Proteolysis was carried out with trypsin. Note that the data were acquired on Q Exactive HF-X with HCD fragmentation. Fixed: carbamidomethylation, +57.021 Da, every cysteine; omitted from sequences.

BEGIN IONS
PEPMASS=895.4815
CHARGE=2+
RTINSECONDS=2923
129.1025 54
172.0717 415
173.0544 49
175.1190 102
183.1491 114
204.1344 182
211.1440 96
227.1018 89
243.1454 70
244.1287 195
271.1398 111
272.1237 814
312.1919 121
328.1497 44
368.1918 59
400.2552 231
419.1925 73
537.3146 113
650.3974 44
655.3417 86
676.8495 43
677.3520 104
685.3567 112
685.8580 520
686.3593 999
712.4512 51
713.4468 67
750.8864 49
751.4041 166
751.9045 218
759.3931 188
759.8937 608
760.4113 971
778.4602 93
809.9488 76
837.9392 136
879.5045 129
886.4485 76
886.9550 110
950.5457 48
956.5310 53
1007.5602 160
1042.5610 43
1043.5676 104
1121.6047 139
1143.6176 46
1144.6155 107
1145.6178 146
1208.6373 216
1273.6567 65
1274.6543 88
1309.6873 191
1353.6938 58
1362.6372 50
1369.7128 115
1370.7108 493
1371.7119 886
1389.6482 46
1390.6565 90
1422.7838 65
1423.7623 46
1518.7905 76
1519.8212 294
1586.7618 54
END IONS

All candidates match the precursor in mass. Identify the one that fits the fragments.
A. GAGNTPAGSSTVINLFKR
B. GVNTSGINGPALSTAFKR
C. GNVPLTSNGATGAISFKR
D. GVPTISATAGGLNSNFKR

Option: C; peptide: GNVPLTSNGATGAISFKR. Per candidate, the matched b and y ions number 1 for A, 4 for B, 17 for C and 1 for D.

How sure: 0.99
Matched peaks:
172.07 → b2
175.12 → y1
243.15 → a3
271.14 → b3
312.19 → internal PLT
368.19 → b4
537.31 → y4
650.40 → y5
655.34 → y13++
751.40 → y15-H2O++
751.90 → y15-NH3++
760.41 → y15++
778.46 → y7
809.95 → y16++
879.50 → y8
950.55 → y9
1007.56 → y10
1121.60 → y11
1208.64 → y12
1309.69 → y13
1519.82 → y15
Further peaks fit a co-eluting peptide: DGVFPETSNEGRVPVGK, 2+, precursor 894.45. Ions: b2 173.05, y2 204.13, b3 272.12, y4 400.26, b4 419.19, y7 712.45, y10 1042.56, y11 1143.62, y13 1369.71